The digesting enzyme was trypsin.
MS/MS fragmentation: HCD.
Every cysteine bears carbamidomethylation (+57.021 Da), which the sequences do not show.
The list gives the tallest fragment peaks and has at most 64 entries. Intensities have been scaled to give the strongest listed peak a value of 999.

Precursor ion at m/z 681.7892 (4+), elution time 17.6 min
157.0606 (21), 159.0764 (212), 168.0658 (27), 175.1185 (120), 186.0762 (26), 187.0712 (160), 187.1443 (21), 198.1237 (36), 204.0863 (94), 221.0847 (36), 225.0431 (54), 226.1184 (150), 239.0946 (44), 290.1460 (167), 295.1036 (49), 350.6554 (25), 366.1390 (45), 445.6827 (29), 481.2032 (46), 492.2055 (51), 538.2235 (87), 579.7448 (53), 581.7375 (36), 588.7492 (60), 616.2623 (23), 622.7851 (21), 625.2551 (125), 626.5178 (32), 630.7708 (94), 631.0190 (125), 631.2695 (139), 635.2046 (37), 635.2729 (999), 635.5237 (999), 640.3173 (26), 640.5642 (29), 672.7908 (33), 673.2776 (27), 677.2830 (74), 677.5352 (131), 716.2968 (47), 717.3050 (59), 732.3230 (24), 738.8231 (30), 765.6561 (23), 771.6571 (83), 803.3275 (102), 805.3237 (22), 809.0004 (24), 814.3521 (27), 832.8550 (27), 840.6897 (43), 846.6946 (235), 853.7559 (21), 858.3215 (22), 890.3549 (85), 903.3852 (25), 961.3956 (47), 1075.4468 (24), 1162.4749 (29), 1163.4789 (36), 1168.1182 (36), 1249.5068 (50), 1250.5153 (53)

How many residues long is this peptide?
26 amino acid residues.

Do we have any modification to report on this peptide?
No, none to report.

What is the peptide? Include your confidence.
GEPQYSSHSSSNTLSSNASSSHSDDR
Confidence: confident
Competing matches: none found

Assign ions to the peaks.
y24⁴⁺ iso1 (635.5237); y24⁴⁺ (635.2729); y24³⁺ (846.6946); a2 (159.0764); y2 (290.1460); b2 (187.0712); PQ internal (226.1184); prec-NH3⁴⁺ (677.5352); y12²⁺ (625.2551); y1 (175.1185); y7 (803.3275); y10²⁺ (538.2235); y8 (890.3549); y22³⁺ (771.6571); prec-H2O⁴⁺ (677.2830); y21³⁺ (717.3050); y12 iso1 (1250.5153); y4 (492.2055); y12 (1249.5068); y6 (716.2968); y9 (961.3956); y9²⁺ (481.2032); PQ-CO internal (198.1237); y11²⁺ (581.7375); y11 iso1 (1163.4789); y13-H2O²⁺ (672.7908); y8²⁺ (445.6827); y11 (1162.4749); y23³⁺ (814.3521); y16²⁺ (832.8550); y10 (1075.4468); y14²⁺ (732.3230)